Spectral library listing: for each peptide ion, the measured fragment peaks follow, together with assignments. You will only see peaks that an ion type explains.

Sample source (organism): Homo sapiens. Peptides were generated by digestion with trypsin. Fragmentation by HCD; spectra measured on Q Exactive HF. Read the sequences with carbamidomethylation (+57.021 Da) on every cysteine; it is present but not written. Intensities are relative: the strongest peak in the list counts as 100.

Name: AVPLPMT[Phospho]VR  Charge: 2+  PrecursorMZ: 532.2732
[143.118,34] (a2)
[171.113,13] (b2)
[175.119,9] (y1)
[183.150,93] (internal-PL-CO)
[211.145,57] (internal-PL)
[268.166,9] (b3)
[274.188,21] (y2)
[293.163,11] (y5-H3PO4++)
[342.151,44] (y5++)
[398.232,18] (y7-H3PO4++)
[447.220,49] (y7++)
[585.319,72] (y5-H3PO4)
[683.296,100] (y5)
[795.456,27] (y7-H3PO4)
[796.380,9] (y6)
[893.434,22] (y7)
Match confidence: 99%

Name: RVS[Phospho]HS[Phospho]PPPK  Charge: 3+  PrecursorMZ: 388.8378
[110.072,16] (immonium H)
[129.103,27] (y1-H2O)
[130.087,13] (y1-NH3)
[147.113,22] (y1)
[219.640,16] (y4++)
[231.633,17] (b4-H3PO4++)
[244.166,19] (y2)
[256.177,8] (b2)
[280.621,8] (b4++)
[315.132,35] (b5-H3PO4++)
[341.219,23] (y3)
[356.179,100] (precursor-H3PO4+++)
[363.658,19] (b6-H3PO4++)
[412.185,10] (b7-H3PO4++)
[438.272,36] (y4)
[462.258,9] (b4-H3PO4)
[629.256,13] (b5-H3PO4)
Match confidence: 99%

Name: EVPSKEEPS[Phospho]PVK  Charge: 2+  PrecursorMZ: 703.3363
[129.103,17] (y1-H2O)
[147.113,8] (y1)
[185.092,4] (internal-PS)
[201.124,34] (a2)
[229.118,10] (b2)
[313.187,7] (internal-PSK)
[343.234,9] (y3)
[491.765,3] (y9-H3PO4++)
[509.309,5] (y5-H3PO4)
[540.291,100] (y10-H3PO4++)
[571.273,8] (internal-PSKEE)
[580.273,6] (y10-H2O++)
[589.280,100] (y10++)
[589.825,4] (y11-H3PO4++)
[607.286,12] (y5)
[638.814,5] (y11++)
[654.347,38] (precursor-H3PO4++)
[694.330,23] (precursor-H2O++)
[767.394,4] (y7-H3PO4)
[799.385,4] (b7)
[865.372,4] (y7)
[895.492,3] (y8-H3PO4)
[982.520,4] (y9-H3PO4)
[1079.574,12] (y10-H3PO4)
[1080.498,4] (y9)
[1177.552,23] (y10)
Match confidence: 99%